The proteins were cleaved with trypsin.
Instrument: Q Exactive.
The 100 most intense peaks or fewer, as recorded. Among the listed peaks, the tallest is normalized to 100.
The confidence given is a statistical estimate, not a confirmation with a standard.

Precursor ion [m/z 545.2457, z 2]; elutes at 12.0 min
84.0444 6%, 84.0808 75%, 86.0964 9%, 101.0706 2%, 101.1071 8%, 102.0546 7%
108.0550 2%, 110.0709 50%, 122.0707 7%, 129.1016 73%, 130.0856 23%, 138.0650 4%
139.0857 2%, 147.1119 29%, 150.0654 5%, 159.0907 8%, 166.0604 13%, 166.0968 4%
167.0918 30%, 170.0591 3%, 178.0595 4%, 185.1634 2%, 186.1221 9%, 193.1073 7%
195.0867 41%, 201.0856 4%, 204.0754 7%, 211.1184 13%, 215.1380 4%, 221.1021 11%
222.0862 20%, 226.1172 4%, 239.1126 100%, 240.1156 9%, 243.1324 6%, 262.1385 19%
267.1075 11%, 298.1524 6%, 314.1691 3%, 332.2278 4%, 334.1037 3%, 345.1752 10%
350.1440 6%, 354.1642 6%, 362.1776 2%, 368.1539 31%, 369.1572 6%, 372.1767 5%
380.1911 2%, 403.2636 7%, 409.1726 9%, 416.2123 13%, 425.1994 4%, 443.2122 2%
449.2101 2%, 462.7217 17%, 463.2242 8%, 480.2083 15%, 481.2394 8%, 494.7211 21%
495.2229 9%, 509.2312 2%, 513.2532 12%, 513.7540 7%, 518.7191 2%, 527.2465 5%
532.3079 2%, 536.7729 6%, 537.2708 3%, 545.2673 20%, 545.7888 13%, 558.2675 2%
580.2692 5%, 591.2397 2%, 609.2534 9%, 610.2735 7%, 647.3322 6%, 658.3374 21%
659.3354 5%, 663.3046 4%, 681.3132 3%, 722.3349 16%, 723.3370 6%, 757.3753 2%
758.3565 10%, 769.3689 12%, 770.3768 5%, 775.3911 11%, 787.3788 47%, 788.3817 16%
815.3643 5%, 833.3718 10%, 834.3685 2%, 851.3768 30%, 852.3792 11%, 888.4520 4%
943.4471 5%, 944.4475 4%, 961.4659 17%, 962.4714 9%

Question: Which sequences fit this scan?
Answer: THEIEAM[+15.9949]DK
Certainty: 99%

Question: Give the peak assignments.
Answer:
* 239.1126 = b2
* 84.0808 = immonium K-NH3
* 129.1016 = y1-H2O
* 110.0709 = immonium H
* 787.3788 = y7-CH4SO
* 368.1539 = b3
* 851.3768 = y7
* 147.1119 = y1
* 130.0856 = y1-NH3
* 658.3374 = y6-CH4SO
* 494.7211 = y8 2+
* 262.1385 = y2
* 462.7217 = y8-CH4SO 2+
* 722.3349 = y6
* 788.3817 = y7-CH4SO isotope
* 480.2083 = y4
* 416.2123 = y4-CH4SO
* 211.1184 = a2
* 852.3792 = y7 isotope
* 221.1021 = b2-H2O
* 345.1752 = y3-CH4SO
* 833.3718 = y7-H2O
* 86.0964 = immonium L/I
* 495.2229 = y8 2+ isotope
* 409.1726 = y3
* 609.2534 = y5
* 240.1156 = b2 isotope
* 481.2394 = b4
* 463.2242 = y8-CH4SO 2+ isotope
* 101.1071 = immonium K
* 610.2735 = b5
* 102.0546 = immonium E
* 350.1440 = b3-H2O
* 723.3370 = y6 isotope
* 84.0444 = immonium E-H2O
* 369.1572 = b3 isotope
* 354.1642 = EIE-H2O internal
* 372.1767 = EIE internal
* 659.3354 = y6-CH4SO isotope
* 663.3046 = b6-H2O
* 334.1037 = AM[+15.9949]D internal
* 314.1691 = IEA internal
* 681.3132 = b6
* 362.1776 = HEI-H2O internal
* 443.2122 = EIEA internal
* 380.1911 = HEI internal
* 834.3685 = y7-H2O isotope
* 591.2397 = y5-H2O
* 509.2312 = HEIE internal

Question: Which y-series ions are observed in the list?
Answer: y1, y2, y3, y4, y5, y6, y7 and y8.

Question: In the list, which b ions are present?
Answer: b2, b3, b4, b5 and b6.

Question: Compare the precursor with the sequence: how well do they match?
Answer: Taking 545.2477 as the calculated m/z, the error equals -3.6 ppm.

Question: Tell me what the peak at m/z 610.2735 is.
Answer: It is b5 at m/z 610.2735: the first 5 residues (THEIE), charge 1+.